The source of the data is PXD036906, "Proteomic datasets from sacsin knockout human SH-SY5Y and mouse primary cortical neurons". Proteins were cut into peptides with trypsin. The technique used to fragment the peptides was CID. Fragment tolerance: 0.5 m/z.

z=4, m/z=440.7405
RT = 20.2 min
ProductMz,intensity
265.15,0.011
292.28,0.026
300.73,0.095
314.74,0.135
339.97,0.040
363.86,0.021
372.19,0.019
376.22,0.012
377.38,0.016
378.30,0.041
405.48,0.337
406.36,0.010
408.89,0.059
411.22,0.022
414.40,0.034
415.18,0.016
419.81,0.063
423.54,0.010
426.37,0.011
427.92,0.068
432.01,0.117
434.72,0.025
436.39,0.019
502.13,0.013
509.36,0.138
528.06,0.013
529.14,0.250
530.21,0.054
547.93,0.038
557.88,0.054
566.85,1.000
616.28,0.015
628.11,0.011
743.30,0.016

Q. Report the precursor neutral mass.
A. 1758.933 Da, found by subtracting 1.00728 from the m/z and multiplying the difference by 4.

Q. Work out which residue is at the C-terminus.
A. R (arginine).

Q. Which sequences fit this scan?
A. (tmt)-ANNVDYTVHSVRR, 99%

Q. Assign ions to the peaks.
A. 427.92 y7^2, 509.36 y8^2 +Y, 339.97 y8^3, 566.85 y9^2 +D, 378.30 y9^3, 529.14 b3 +(tmt)-ANN, 314.74 b4^2 +V, 557.88 y9-H2O^2, 405.48 y10-H2O^3 or y10-NH3^3, 530.21 b3+i

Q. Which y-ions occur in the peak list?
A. y7, y8 and y9.

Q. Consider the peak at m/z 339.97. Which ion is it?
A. The peak at m/z 339.97 is assigned to y8^3, which represents the last 8 residues (YTVHSVRR), charge 3+.

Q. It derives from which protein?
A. Tripeptidyl-peptidase 2 (Tpp2, Q64514), residues 468 to 480.

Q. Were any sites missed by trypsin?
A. 1, C-terminal to R12.